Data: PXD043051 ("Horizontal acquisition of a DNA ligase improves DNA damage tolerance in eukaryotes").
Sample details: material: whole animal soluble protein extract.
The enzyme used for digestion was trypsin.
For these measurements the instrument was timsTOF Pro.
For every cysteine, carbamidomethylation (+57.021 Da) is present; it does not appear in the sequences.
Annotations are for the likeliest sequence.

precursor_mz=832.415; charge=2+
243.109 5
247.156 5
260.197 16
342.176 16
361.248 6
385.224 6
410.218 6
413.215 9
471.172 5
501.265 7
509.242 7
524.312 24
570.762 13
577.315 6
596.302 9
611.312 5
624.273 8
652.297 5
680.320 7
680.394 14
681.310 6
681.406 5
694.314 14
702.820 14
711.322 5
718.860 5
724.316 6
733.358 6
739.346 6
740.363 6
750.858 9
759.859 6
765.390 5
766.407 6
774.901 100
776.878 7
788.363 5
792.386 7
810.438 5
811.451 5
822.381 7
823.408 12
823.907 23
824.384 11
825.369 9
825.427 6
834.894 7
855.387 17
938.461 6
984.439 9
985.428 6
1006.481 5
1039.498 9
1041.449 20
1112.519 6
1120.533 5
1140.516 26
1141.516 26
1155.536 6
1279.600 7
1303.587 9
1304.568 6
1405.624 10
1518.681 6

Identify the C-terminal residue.
Lysine, i.e. K.

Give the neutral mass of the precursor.
Applying (m/z − 1.00728) × 2 yields 1662.815 Da.

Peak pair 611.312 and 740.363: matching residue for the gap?
The residue mass of glutamate (E) is 129.043, which matches the gap of 129.051.

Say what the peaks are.
260.197,y2
361.248,y3
385.224,b3
471.172,internal PEED
524.312,y4
570.762,b10²⁺
611.312,b5
652.297,b11²⁺
680.394,y6
694.314,b12-NH3²⁺
702.820,b12²⁺
740.363,b6
750.858,b13-NH3²⁺
774.901,y13²⁺
823.408,prec-H2O²⁺
823.907,prec-NH3²⁺
855.387,b7
984.439,b8
1041.449,b9
1112.519,a10
1140.516,b10
1141.516,b10+i
1279.600,y11
1303.587,b11

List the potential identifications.
DLRPEEDEGVYTLK - 99%

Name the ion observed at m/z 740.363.
The annotation at m/z 740.363 is b6, which stands for the first 6 residues (DLRPEE), charge 1+.

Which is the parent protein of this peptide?
Uncharacterized protein (OXD698_LOCUS1558, A0A818HBD3, Adineta steineri), residues 6430 to 6443 (not unique: other genes encoding it, 22).

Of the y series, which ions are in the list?
y2, y3, y4, y6, y11 and y13.